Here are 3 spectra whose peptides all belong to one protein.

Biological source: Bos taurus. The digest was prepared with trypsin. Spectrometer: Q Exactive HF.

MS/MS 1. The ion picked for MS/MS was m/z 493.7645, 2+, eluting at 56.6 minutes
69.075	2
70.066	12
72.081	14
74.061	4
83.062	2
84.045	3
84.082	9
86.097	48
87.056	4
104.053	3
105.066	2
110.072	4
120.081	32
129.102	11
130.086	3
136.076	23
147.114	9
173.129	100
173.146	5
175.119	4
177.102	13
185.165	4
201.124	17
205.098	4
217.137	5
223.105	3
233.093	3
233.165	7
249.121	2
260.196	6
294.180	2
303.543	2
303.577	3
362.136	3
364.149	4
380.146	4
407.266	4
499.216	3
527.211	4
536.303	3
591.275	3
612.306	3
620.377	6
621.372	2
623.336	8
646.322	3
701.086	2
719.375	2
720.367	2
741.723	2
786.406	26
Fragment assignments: y1 +K at 147.114, y2 +L at 260.196, y3 +F at 407.266, y4 +E at 536.303, y5 +S at 623.336, y6 +Y at 786.406, b2 +SI at 201.124, y1-H2O at 129.102, y1-NH3 at 130.086, a2 at 173.129, internal YSE-H2O at 362.136, internal SEF at 364.149, internal YSE at 380.146, internal YSEF at 527.211, Imm-E-H2O at 84.045, Imm-K-NH3 at 84.082, Imm-L/I at 86.097, Imm-F at 120.081, Imm-Y at 136.076
Likeliest peptide: SIYSEFLK [99%]

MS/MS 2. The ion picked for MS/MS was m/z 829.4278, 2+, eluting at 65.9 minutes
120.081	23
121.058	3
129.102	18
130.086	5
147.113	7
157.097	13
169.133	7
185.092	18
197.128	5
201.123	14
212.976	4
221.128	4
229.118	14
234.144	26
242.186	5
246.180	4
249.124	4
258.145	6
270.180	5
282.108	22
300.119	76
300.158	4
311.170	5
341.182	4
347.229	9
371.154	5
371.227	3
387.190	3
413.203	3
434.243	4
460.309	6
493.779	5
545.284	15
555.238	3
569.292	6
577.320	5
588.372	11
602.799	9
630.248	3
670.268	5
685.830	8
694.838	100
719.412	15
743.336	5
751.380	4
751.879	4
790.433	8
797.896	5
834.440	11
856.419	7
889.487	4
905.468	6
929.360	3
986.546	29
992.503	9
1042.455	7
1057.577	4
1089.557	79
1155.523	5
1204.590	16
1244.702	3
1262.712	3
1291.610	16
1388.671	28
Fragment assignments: y1 +K at 147.113, y2 +S at 234.144, y3 +I at 347.229, y4 +L at 460.309, y6 +GA at 588.372, y7 +M at 719.412, y8 +D at 834.440, y9 +A at 905.468, y10 +S at 992.503, y11 +P at 1089.557, y11^2 at 545.284, y12 +D at 1204.590, y12^2 at 602.799, y13 +S at 1291.610, y14 +P at 1388.671, y14^2 at 694.838, y15^2 +I at 751.380, b2 +VG at 157.097, b3 +I at 270.180, b6 +PSD at 569.292, y1-NH3 at 130.086, y14-H2O^2 at 685.830, a2 at 129.102, a3 at 242.186, internal PS at 185.092, internal IS at 201.123, internal PSD-H2O at 282.108, internal PSD at 300.119, internal DPSA at 371.154, internal IPSD at 413.203, internal PSDPSA at 555.238, y15^2+i at 751.879
Likeliest peptide: VGIPSDPSADMGALISK [99%]

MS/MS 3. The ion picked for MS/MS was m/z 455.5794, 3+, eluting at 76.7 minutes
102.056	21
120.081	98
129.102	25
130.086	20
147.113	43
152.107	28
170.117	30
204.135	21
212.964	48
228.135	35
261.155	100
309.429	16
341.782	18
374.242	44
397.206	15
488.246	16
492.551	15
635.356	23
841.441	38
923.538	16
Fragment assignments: y1 +K at 147.113, y2 +G at 204.135, y3 +G at 261.155, y4 +I at 374.242, y6 +NF at 635.356, b3 +GGL at 228.135, y1-H2O at 129.102, y1-NH3 at 130.086, Imm-E at 102.056, Imm-F at 120.081
Likeliest peptide: GGLLM(+15.99)LENFIGGK [99%]

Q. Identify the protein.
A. 2-aminomuconic semialdehyde dehydrogenase (ALDH8A1, Q0P5F9).

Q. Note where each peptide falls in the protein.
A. GGLLMLENFIGGK (5-17), SIYSEFLK (298-305), VGIPSDPSADMGALISK (316-332).

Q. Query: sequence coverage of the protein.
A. 38 of 487 residues; coverage 8%.